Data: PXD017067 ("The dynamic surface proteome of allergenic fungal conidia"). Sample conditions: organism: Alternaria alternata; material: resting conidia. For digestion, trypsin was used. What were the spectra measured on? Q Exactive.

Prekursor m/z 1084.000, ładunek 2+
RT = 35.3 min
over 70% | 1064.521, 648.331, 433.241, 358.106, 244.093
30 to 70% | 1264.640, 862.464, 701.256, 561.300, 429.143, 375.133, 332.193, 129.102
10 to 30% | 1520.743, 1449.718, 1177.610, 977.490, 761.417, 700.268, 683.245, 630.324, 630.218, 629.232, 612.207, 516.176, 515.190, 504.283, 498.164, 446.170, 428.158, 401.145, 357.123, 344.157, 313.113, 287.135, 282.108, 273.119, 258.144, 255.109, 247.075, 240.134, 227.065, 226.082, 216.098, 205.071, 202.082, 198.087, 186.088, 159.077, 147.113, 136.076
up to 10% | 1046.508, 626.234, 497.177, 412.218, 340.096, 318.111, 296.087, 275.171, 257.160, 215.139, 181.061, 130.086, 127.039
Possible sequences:
1. QDMASNAGQSISDTLSGATGQK, high
Chemical formula: C85H143N27O37S
Explained intensity: 87%
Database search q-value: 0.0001
Protein: Chaperone/heat shock protein-like protein Hsp12 (AA0117_g7995, A0A177DZ48)
Position in protein: 79-100
Fragment annotation: 648.331 y7 | 358.106 b3-NH3 | 1064.521 y11 | 433.241 y4 | 244.093 b2 | 561.300 y6 | 701.256 b7-NH3 | 375.133 b3 | 332.193 y3 | 429.143 b4-NH3 | 862.464 y9 | 1264.640 y13 | 129.102 y1-H2O | 761.417 y8 | 1449.718 y15 | 226.082 b2-H2O | 428.158 b4-H2O | 273.119 int. ASN | 504.283 y5 | 1177.610 y12 | 977.490 y10 | 357.123 b3-H2O | 147.113 y1 | 186.088 int. NA | 258.144 y2-NH3 | 446.170 b4 | 227.065 b2-NH3 | 216.098 a2 | 629.232 b6-H2O | 700.268 b7-H2O | 516.176 b5-NH3 | 630.218 b6-NH3 | 344.157 int. ASNA | 247.075 int. DM | 255.109 int. ASN-H2O | 202.082 int. SN | 159.077 int. AS | 287.135 int. TGQ | 1520.743 y16 | 515.190 b5-H2O | 630.324 y7-H2O | 1046.508 y11-H2O | 215.139 int. TL | 130.086 y1-NH3 | 275.171 y2 | 318.111 int. DMA | 257.160 y2-H2O